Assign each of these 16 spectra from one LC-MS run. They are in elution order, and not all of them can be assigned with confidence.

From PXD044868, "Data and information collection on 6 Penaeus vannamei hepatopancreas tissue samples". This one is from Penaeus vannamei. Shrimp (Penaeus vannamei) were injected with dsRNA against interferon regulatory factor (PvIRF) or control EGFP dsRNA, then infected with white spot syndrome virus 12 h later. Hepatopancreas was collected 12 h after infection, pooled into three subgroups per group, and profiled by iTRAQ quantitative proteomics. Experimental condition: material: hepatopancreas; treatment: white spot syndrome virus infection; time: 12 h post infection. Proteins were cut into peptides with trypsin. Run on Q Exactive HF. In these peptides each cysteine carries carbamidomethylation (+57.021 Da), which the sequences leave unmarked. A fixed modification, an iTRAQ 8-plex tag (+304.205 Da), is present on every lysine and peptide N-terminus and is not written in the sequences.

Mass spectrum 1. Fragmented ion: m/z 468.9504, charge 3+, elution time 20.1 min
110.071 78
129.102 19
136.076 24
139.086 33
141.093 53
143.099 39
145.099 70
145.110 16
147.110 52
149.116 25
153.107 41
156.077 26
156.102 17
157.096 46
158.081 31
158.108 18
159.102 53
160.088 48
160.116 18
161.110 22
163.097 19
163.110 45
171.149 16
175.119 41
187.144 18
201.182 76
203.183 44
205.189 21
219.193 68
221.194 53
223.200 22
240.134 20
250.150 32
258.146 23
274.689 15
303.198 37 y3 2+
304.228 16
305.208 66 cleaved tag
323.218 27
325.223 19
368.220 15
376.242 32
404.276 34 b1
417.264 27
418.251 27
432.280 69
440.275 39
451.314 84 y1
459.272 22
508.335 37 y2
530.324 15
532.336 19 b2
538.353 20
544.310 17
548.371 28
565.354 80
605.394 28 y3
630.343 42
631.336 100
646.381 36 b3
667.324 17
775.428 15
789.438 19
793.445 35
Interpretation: VQNPGPGK (more likely than not)

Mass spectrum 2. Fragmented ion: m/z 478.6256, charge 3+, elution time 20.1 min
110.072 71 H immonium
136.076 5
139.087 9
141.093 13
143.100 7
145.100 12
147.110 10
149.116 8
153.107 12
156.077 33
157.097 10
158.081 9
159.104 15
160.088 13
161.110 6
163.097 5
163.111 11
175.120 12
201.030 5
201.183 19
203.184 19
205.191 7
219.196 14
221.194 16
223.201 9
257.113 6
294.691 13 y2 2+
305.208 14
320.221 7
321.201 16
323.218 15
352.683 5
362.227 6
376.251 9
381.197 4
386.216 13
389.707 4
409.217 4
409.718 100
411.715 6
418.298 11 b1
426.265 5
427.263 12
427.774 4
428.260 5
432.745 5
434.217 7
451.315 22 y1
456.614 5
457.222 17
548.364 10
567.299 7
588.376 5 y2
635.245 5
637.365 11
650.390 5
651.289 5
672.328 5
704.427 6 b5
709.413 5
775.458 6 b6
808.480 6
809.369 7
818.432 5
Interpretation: ITAGGAAHK (about even)

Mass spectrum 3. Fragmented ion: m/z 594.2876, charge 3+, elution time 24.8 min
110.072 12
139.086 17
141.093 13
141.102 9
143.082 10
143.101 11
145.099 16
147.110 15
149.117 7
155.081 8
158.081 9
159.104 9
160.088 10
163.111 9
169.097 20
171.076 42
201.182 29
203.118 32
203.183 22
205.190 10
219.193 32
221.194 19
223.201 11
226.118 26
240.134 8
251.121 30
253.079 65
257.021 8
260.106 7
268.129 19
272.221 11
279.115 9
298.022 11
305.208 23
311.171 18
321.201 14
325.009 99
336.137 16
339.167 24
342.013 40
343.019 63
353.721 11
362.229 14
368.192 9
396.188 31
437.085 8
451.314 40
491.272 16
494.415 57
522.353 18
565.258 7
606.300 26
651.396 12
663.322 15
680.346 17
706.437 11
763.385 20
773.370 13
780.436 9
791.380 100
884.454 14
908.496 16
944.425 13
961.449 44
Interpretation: unassigned

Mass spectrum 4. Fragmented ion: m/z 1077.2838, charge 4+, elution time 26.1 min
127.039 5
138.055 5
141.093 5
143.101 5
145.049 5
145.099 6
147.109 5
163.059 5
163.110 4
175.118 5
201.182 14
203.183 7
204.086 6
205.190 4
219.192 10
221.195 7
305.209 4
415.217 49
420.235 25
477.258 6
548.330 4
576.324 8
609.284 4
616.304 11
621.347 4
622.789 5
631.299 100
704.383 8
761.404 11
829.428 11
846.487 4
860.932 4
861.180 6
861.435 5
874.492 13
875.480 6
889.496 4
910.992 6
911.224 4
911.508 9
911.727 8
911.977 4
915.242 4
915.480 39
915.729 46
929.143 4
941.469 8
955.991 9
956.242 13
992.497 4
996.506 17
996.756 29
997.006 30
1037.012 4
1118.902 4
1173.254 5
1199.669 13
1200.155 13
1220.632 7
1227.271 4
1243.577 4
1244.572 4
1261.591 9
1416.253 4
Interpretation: none found

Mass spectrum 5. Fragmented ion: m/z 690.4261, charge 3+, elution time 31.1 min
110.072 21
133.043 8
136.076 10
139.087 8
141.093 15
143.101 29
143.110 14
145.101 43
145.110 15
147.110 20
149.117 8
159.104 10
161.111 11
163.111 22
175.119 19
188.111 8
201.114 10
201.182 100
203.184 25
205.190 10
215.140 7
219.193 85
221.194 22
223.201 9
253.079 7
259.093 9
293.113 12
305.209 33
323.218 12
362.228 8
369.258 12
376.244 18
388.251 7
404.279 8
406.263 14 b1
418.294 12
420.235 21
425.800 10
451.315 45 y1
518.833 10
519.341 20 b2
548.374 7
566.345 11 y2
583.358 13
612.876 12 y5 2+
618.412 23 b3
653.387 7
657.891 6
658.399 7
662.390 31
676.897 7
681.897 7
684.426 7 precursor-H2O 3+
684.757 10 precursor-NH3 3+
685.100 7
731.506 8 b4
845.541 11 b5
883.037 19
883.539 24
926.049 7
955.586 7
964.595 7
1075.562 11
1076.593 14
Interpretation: TIVINPEKDK (highly likely)

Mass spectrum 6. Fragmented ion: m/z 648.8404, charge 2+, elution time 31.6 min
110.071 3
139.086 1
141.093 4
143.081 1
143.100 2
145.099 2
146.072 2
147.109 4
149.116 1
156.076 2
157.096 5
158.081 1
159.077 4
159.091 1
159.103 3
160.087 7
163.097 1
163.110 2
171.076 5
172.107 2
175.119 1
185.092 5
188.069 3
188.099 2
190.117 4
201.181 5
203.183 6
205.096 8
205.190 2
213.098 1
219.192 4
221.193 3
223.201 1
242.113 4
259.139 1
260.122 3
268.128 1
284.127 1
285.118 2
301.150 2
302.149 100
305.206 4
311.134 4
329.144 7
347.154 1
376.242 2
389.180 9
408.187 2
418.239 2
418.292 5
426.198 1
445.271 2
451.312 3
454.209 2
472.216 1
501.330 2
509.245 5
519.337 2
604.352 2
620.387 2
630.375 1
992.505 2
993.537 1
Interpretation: unknown

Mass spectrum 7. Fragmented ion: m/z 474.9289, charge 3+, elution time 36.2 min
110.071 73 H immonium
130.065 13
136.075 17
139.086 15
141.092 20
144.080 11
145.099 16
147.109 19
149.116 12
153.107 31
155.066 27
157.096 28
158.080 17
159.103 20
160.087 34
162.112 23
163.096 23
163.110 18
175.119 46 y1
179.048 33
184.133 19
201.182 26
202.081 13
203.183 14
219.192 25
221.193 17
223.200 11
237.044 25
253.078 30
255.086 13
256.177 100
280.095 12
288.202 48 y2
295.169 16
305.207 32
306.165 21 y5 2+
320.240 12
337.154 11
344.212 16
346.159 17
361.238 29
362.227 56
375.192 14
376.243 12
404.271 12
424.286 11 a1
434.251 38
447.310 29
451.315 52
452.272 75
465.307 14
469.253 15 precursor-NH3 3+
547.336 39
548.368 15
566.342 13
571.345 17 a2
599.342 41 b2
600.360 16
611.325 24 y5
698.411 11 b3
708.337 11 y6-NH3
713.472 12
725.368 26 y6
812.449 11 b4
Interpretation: FFVNHGEIR (more likely than not)

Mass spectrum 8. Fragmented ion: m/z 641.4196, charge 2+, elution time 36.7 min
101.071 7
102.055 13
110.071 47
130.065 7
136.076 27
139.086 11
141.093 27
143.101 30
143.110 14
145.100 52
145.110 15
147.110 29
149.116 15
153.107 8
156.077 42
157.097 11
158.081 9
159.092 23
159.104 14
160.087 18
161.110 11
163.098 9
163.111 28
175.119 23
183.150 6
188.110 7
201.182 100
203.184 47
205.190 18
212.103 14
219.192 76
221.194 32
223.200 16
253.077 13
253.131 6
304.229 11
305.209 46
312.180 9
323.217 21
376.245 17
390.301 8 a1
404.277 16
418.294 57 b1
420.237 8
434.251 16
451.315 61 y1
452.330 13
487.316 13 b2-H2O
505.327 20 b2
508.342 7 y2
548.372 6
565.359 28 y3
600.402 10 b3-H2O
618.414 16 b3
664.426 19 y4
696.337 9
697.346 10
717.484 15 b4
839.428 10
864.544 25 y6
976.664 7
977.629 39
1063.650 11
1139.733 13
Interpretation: LSIVGGK (highly likely)

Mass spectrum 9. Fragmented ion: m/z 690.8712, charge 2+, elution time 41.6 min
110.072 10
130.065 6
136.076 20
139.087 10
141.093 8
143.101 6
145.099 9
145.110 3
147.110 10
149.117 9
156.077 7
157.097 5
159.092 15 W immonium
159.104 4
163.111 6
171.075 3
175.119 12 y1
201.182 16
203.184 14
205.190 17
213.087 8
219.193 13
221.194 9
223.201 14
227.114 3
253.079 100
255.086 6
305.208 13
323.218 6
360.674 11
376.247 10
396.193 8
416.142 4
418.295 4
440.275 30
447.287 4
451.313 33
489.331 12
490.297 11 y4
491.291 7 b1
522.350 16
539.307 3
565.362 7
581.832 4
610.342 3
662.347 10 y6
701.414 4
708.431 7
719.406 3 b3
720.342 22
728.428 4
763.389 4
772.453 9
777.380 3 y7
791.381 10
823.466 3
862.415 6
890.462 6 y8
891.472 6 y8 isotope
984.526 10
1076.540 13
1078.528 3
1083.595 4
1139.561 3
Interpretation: WLDGDTITR (more likely than not)

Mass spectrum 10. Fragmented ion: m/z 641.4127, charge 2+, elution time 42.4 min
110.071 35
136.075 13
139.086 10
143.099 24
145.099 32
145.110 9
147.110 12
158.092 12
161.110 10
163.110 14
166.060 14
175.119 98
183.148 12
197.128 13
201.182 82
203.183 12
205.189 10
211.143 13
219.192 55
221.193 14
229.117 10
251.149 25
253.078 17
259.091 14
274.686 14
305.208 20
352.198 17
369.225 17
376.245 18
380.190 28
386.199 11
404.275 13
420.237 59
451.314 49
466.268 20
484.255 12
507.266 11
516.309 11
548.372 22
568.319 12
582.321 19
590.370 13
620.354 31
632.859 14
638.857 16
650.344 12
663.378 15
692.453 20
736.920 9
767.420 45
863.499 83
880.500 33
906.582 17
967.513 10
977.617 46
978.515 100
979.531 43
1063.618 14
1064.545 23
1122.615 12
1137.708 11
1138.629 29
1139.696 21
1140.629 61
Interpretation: none found

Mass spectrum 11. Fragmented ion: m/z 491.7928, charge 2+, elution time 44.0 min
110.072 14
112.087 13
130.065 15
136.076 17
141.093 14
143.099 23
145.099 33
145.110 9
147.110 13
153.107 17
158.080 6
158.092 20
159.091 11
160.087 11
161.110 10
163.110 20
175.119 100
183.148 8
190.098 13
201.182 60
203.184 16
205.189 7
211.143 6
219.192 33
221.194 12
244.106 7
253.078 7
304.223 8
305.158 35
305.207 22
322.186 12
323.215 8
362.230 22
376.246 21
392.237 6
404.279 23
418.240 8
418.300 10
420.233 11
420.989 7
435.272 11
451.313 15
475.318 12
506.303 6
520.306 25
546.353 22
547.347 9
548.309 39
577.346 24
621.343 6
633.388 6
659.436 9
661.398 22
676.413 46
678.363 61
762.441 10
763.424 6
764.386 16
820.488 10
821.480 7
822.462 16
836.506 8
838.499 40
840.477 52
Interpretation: not identified

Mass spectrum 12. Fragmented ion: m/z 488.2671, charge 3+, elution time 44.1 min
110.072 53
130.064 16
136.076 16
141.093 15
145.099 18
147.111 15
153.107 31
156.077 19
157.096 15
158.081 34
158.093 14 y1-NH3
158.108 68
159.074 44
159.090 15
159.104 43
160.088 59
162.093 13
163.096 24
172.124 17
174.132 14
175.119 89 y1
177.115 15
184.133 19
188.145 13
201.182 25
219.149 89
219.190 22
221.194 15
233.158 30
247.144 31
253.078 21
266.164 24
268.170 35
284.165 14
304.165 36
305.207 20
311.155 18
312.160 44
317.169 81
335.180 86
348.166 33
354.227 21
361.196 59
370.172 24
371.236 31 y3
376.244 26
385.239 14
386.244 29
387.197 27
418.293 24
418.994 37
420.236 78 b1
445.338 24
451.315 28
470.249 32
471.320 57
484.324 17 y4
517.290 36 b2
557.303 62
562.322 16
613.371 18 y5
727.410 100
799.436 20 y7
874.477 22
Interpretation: DPFADELPVR (highly likely)

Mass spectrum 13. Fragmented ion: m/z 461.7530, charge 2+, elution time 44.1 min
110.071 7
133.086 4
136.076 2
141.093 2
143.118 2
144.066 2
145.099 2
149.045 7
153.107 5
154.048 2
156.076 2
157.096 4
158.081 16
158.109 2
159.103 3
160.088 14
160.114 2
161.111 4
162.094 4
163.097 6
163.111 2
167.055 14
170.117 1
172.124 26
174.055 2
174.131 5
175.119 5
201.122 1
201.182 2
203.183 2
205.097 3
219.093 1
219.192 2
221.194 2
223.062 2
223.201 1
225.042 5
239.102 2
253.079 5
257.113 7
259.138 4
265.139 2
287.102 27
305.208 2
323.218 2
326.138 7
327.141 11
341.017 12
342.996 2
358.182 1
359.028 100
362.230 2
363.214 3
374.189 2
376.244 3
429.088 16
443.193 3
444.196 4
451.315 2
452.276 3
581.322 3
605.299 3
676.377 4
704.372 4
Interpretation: none found

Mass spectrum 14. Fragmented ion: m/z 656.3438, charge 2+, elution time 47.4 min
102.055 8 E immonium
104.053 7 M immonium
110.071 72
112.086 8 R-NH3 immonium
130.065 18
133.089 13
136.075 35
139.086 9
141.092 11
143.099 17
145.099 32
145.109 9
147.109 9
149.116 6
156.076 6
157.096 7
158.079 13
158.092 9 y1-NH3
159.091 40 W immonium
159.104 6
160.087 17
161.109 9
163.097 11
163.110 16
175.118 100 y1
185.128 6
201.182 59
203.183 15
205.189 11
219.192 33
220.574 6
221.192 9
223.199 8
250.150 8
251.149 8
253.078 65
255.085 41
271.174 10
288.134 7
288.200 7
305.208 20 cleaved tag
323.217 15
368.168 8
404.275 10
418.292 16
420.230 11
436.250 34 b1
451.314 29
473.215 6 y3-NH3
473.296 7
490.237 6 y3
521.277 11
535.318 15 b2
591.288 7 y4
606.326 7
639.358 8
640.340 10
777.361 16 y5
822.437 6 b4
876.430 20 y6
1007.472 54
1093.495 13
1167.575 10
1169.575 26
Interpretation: MVWTWER (more likely than not)

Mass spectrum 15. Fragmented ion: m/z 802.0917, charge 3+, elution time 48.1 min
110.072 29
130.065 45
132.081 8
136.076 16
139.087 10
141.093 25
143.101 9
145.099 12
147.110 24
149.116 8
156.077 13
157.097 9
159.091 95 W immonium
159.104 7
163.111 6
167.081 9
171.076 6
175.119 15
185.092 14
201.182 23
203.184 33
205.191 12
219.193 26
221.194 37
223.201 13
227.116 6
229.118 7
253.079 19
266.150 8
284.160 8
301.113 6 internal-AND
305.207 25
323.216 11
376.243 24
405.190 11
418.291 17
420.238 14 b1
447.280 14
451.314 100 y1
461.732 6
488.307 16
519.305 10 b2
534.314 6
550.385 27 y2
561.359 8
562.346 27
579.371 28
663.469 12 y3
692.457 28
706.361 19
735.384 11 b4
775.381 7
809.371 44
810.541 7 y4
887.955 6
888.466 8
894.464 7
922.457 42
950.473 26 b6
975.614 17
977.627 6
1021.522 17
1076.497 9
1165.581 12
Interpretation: DVTDTNWSAANDFLVK (highly likely)

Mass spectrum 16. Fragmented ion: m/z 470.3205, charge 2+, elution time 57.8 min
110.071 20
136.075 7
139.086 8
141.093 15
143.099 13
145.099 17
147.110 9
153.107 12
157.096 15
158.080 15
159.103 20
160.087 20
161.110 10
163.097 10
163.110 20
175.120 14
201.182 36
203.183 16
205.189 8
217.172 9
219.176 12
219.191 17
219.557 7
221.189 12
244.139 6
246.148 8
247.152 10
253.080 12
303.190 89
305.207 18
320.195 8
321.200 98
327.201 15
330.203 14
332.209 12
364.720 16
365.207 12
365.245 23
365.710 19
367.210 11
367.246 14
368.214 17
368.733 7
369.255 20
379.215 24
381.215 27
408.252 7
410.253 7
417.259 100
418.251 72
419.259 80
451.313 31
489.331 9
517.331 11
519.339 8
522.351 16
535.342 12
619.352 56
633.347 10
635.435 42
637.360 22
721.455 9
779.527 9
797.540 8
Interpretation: unassigned